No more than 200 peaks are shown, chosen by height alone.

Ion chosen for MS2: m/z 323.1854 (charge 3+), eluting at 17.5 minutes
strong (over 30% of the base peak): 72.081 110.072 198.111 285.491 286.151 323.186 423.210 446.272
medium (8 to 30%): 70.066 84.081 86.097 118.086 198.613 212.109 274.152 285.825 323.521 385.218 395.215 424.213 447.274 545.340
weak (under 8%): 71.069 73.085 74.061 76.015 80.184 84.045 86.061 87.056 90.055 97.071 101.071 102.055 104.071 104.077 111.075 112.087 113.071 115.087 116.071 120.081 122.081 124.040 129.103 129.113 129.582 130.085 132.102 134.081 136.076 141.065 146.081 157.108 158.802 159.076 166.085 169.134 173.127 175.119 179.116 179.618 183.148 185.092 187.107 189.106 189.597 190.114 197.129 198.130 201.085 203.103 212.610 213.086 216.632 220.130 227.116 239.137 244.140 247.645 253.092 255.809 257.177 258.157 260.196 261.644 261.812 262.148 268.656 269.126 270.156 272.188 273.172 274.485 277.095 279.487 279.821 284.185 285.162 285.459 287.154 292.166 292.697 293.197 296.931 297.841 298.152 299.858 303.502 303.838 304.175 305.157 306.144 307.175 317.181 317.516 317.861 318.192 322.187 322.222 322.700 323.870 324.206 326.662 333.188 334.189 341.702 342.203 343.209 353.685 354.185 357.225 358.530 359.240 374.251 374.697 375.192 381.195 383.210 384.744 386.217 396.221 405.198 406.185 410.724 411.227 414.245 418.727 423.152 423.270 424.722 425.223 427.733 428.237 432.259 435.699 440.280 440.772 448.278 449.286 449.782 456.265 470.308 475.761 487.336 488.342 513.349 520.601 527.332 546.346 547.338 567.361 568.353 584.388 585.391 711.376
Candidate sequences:
  REHVSRAL [confident]
Modifications: none
Precursor mass error: -1.6 ppm
Matched intensity: 57%
Bonds covered: 6 of 7
Assigned peaks:
- 72.081: imm V
- 73.085: imm V 13C
- 84.045: imm E-H2O
- 86.097: imm L/I
- 102.055: imm E
- 110.072: imm H
- 111.075: imm H 13C
- 112.087: imm R-NH3
- 129.113: a1
- 132.102: y1
- 187.107: internal-VS
- 203.103: b3-H2O^2+
- 212.109: b3^2+
- 212.610: b3^2+ 13C
- 244.140: internal-SR
- 258.157: a2
- 261.644: b4^2+
- 269.126: b2-NH3
- 273.172: y5^2+
- 286.151: b2
- 287.154: b2 13C
- 305.157: b5^2+
- 317.181: precursor-H2O^3+
- 317.516: precursor-H2O^3+ 13C
- 323.186: precursor^3+
- 323.521: precursor^3+ 13C
- 333.188: y6-NH3^2+
- 341.702: y6^2+
- 342.203: y6^2+ 13C
- 343.209: internal-VSR
- 359.240: y3
- 374.697: b6-NH3^2+
- 383.210: b6^2+
- 395.215: a3
- 396.221: a3 13C
- 405.198: b3-H2O
- 406.185: b3-NH3
- 414.245: internal-VSRA
- 418.727: b7^2+
- 423.210: b3
- 424.213: b3 13C
- 446.272: y4
- 447.274: y4 13C
- 448.278: y4 13C2
- 527.332: y5-H2O
- 545.340: y5
- 546.346: y5 13C

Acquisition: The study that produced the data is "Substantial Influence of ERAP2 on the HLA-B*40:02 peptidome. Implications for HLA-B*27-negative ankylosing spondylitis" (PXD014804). The sample was prepared from Homo sapiens. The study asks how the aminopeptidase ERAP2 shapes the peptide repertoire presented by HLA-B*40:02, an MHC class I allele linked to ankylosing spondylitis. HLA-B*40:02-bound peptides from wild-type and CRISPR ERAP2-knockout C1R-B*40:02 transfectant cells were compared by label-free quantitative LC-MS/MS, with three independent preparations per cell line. The sample: strain: HMy2.C1R transfected with HLA-B*40:02; material: B lymphoblastoid cells; extract: HLA class I-bound peptides (W6/32 immunoaffinity, acid elution). The peptides were analyzed without enzymatic digestion. Spectra from Q Exactive, fragmentation method HCD.